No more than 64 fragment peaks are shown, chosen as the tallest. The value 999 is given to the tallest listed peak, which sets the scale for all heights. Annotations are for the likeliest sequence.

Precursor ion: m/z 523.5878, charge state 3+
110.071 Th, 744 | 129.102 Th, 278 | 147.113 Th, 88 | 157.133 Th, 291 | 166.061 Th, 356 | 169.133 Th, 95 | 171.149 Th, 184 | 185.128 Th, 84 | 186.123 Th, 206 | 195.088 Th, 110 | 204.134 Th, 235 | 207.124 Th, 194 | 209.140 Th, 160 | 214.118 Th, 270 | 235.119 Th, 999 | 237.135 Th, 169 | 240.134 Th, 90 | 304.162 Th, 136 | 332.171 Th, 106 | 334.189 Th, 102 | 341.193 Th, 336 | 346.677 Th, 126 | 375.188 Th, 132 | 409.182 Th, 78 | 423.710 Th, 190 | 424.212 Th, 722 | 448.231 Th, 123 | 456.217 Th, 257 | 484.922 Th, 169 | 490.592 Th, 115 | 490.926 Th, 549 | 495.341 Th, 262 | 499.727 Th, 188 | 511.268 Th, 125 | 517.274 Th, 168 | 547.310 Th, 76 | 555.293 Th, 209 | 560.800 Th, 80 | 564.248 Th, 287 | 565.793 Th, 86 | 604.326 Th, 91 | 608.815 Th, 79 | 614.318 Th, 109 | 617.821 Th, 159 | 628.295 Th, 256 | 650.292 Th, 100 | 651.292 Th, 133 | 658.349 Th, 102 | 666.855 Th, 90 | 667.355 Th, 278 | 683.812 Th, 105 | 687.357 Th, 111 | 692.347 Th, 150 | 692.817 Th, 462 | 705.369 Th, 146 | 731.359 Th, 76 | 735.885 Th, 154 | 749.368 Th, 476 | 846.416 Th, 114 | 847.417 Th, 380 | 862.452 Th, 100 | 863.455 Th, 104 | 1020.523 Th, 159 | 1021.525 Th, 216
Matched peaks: 692.82 -> y12(2+), 157.13 -> a2, 564.25 -> y10(2+), 628.30 -> y11(2+), 499.73 -> y9(2+), 332.17 -> y6(2+), 683.81 -> y12-18(2+), 185.13 -> b2
Leading candidate: AIEKEGYDCAGTRR
Confidence: 90%
Chemical formula: C64H105N21O23S; Precursor error: +0.2 ppm; Intensity explained: 13%; Protein: Glycosyl transferase family 2 (Amuc_1582, B2ULL5); Protein positions: 111-124; Organism: Akkermansia muciniphila

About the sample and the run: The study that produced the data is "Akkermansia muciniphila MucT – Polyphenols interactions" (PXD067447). The biological source of the sample is Akkermansia muciniphila ATCC BAA-835. Sample details: strain: MucT (ATCC BAA-835); material: cells; medium: basal medium; treatment: vehicle control; time: 21 h. The digestion used trypsin. Spectra from Orbitrap Exploris 480, fragmentation method HCD.